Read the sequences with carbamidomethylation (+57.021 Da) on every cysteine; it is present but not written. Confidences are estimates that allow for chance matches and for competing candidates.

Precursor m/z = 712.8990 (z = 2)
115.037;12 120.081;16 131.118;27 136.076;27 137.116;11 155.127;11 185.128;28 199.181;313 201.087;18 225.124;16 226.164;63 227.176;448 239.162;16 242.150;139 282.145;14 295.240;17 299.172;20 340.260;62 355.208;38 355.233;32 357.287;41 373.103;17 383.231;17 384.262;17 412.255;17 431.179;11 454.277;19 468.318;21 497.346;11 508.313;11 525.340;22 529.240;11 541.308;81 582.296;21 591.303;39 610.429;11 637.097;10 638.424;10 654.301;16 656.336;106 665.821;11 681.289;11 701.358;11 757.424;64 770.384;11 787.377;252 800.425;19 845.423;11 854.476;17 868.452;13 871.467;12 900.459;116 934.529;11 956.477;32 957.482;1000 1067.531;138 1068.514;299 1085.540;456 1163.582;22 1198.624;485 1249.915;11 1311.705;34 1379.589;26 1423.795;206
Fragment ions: y1+ 155.127, y2+ 226.164, y3+ 355.208, y4+ 454.277, y5+ 541.308, y6+ 656.336, y7+ 787.377, y8+ 900.459, y9+ 957.482, y10+ 1085.540, y11+ 1198.624, y12+ 1311.705, b2+ 227.176, b3+ 340.260, b4+ 468.318, b5+ 525.340, b6+ 638.424, y1-H2O+ 137.116, y10-H2O+ 1067.531, y10-NH3+ 1068.514, y11-NH3++ 591.303, b5-NH3+ 508.313, a2+ 199.181, a5+ 497.346, a6+ 610.429, int EA 201.087, int LQ 242.150, int LQG 299.172, int LLQ 355.233, int LLQG 412.255, int DSVE 431.179
Top hit: LLLQGLMDSVEAK[Label:13C(6)15N(2)]
Confidence: 0.99
Elemental formula: C56[13C]6H109N13[15N]2O20S
Theoretical neutral mass: 1423.7836 Da
Precursor error: -0.1 ppm
Explained intensity: 84%
Bond coverage: 12 of 12
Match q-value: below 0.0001
Residues the ladder does not order: none

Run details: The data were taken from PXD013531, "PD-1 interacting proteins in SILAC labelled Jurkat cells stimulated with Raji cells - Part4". The material is from Homo sapiens. Recorded for this sample: strain: Jurkat T cells with heavy-labelled Raji B cells; material: PD-1-OST affinity-purified complexes from cell lysate; extract: Strep-Tactin affinity purification. enzyme=trypsin. Acquisition instrument: Orbitrap Fusion Lumos. Fragments with a clear isotope pattern were recalculated as singly charged ions.